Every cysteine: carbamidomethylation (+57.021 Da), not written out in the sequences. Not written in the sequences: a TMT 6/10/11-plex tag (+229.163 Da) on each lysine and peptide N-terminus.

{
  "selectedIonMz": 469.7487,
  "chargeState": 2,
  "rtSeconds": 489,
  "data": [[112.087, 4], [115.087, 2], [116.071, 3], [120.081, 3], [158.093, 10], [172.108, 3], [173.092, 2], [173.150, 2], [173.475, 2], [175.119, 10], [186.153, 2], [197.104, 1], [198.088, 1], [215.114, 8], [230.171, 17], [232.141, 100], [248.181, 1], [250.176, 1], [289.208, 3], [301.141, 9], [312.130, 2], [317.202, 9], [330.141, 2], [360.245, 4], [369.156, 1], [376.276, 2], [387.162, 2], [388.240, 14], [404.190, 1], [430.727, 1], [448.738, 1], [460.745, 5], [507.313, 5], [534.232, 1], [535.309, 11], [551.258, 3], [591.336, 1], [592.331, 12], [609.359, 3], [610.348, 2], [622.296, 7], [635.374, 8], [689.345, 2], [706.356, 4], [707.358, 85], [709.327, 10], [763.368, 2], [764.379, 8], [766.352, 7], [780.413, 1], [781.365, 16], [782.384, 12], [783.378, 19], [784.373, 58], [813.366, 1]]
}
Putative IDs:
#1 SAFGDGR: 0.99
PTMs: only the fixed ones; Calculated mass: 937.4820 Da; Precursor error: +0.9 ppm; Matched intensity: 64%; Backbone bonds with an ion: 6 of 6; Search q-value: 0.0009; Precursor neutral mass: 937.483 Da; Residues the ladder does not order: none
Fragment annotation:
m/z 112.087: immonium R-NH3
m/z 120.081: immonium F
m/z 158.093: y1-NH3+
m/z 175.119: y1+
m/z 215.114: y2-NH3+
m/z 230.171: tag ion
m/z 232.141: y2+
m/z 289.208: a1+
m/z 317.202: b1+
m/z 330.141: y3-NH3+
m/z 360.245: a2+
m/z 387.162: y4-NH3+
m/z 388.240: b2+
m/z 404.190: y4+
m/z 460.745: parent-H2O++
m/z 507.313: a3+
m/z 534.232: y5-NH3+
m/z 535.309: b3+
m/z 551.258: y5+
m/z 592.331: b4+
m/z 622.296: y6+
m/z 689.345: b5-H2O+
m/z 707.358: b5+
m/z 764.379: b6+

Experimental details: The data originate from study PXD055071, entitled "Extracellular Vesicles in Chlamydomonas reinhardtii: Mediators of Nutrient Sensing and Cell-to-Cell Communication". The biological material was derived from Chlamydomonas reinhardtii. The sample: material: extracellular vesicles from culture medium. Digest: trypsin. Note that the data were acquired on Orbitrap Fusion with HCD fragmentation.